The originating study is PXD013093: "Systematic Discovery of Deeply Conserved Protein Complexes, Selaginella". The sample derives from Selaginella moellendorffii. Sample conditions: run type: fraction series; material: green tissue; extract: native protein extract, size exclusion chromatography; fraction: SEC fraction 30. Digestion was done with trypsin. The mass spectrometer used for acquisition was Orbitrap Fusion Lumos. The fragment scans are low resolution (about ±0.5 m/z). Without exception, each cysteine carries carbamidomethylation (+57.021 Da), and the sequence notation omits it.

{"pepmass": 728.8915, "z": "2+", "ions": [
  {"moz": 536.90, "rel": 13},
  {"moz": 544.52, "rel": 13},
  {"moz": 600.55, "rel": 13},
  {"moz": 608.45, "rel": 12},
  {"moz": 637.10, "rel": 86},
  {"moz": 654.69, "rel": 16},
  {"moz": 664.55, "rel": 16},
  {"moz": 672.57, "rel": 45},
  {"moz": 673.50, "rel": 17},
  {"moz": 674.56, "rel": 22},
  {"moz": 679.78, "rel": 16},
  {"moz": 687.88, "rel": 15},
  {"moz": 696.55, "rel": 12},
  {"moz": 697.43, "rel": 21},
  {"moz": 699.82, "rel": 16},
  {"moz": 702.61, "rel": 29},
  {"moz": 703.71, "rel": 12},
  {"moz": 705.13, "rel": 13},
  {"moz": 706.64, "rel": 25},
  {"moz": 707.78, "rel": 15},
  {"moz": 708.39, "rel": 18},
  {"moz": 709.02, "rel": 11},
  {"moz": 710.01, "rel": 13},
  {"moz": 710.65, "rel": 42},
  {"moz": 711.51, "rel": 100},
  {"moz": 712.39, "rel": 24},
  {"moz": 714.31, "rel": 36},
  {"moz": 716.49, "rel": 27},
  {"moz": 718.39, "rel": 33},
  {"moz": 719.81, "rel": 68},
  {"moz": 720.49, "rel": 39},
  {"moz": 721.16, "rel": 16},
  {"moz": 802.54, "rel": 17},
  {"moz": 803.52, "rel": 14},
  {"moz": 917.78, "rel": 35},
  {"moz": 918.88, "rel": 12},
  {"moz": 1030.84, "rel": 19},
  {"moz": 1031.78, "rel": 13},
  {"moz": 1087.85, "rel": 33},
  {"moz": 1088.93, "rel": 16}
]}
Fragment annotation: [(544.52, "y9(2+)"), (637.10, "y11(2+)"), (654.69, "b7"), (672.57, "y12(2+)"), (674.56, "y5"), (719.81, "prec-H2O(2+)"), (917.78, "y7"), (918.88, "y7 M+1"), (1030.84, "y8"), (1031.78, "y8 M+1"), (1087.85, "y9"), (1088.93, "y9 M+1")]
Peptide candidates: {"IAGQGLNEEELKR": 0.99}
Modified residues: none | Share of listed intensity explained: 37% | Bonds covered: 7 of 12